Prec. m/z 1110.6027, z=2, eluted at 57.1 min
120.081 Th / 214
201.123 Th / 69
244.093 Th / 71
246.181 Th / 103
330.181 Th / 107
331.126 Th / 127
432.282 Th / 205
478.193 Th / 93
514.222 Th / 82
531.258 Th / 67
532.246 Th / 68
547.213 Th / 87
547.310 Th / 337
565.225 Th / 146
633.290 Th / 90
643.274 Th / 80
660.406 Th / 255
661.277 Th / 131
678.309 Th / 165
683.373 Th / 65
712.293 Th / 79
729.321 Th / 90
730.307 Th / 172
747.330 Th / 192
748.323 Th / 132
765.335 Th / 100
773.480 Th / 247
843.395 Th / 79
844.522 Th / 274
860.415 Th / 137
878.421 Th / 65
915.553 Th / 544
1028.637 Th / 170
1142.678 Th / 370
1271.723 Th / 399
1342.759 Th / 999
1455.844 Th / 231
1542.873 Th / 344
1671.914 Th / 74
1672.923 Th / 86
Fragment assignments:
y(2) 246.181
y(4) 432.282
y(5) 547.310
y(7) 773.480
y(8) 844.522
y(9) 915.553
y(10) 1028.637
y(11) 1142.678
y(12) 1271.723
y(13) 1342.759
y(14) 1455.844
y(15) 1542.873
y(16) 1671.914
b(2) 201.123
b(6) 678.309
b(7) 765.335
b(8) 878.421
b(3)-H2O 330.181
b(5)-H2O 531.258
b(5)-NH3 532.246
b(6)-NH3 661.277
b(7)-H2O 747.330
b(7)-NH3 748.323
b(8)-H2O 860.415
internal NE 244.093
internal SNE 331.126
internal FSNE 478.193
immonium F 120.081
y(16) isotope 1672.923
Leading candidate: LSFSNESIAENIAALIDSVVK
Est. probability: 90%
Also possible: none close
Modified residues: none; Intensity explained: 83%; Bonds covered: 14 of 20; Taxon: Akkermansia muciniphila; Stretches of unproven order: L1-S2, F3-N5, S18-V19, V20-K21

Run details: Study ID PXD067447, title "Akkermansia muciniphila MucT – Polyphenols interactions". Species sampled: Akkermansia muciniphila ATCC BAA-835. Sample conditions: strain: MucT (ATCC BAA-835); material: cells; medium: basal medium; treatment: vehicle control; time: 21 h. The proteins were cleaved with trypsin. Instrument = Orbitrap Exploris 480; fragmentation = HCD.